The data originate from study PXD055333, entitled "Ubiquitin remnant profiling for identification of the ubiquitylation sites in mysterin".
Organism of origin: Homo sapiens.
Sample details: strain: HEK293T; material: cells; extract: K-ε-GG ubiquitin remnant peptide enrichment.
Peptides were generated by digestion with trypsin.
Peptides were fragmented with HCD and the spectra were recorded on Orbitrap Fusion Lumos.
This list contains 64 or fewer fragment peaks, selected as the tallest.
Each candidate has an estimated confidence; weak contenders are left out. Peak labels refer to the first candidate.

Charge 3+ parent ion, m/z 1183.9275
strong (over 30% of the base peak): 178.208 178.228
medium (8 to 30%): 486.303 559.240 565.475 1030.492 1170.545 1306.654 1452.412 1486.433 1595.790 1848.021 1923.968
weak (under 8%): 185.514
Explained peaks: 486.30 (y3) | 1030.49 (y8) | 1306.65 (y10) | 1595.79 (y13) | 559.24 (b5)
Match: ITDNDIQSLVLEIEGTNVSTTYITC[+57.0215]PADPK[+114.0429]K
Confidence: weak
Observed mass: 3548.761 Da